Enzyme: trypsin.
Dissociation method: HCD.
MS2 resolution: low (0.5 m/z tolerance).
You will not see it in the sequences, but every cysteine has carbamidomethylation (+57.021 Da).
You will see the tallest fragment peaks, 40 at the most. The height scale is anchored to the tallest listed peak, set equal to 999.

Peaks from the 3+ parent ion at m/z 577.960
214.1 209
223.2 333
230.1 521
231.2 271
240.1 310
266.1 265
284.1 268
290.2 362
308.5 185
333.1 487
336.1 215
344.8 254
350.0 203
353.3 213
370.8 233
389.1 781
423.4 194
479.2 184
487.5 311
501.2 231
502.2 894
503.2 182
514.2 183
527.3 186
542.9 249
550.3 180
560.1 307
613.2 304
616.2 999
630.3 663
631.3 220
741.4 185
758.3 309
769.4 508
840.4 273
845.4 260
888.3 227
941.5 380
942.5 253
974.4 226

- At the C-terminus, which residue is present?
  Arginine, i.e. R.

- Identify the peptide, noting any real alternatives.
  1. KHSLSYEEQQLVDR	0.99

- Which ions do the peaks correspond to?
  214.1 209 ?
223.2 333 ?
230.1 521 ?
231.2 271 ?
240.1 310 ?
266.1 265 b2
284.1 268 ?
290.2 362 y2
308.5 185 ?
333.1 487 ?
336.1 215 b3-NH3
344.8 254 ?
350.0 203 ?
353.3 213 ?
370.8 233 ?
389.1 781 y3
423.4 194 b7++
479.2 184 ?
487.5 311 b8++
501.2 231 ?
502.2 894 y4
503.2 182 y4 isotope
514.2 183 ?
527.3 186 ?
542.9 249 b9-H2O++
550.3 180 ?
560.1 307 ?
613.2 304 y5-NH3
616.2 999 b10++
630.3 663 y5
631.3 220 y5 isotope
741.4 185 y6-NH3
758.3 309 y6
769.4 508 ?
840.4 273 ?
845.4 260 b7
888.3 227 ?
941.5 380 ?
942.5 253 ?
974.4 226 b8

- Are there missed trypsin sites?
  Missed after K1; count 1.

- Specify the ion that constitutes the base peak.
  That peak, m/z 616.2, is b10++: the first 10 residues (KHSLSYEEQQ), charge 2+.

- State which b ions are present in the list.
  b2, b7, b8 and b10.

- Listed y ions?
  y2, y3, y4, y5 and y6.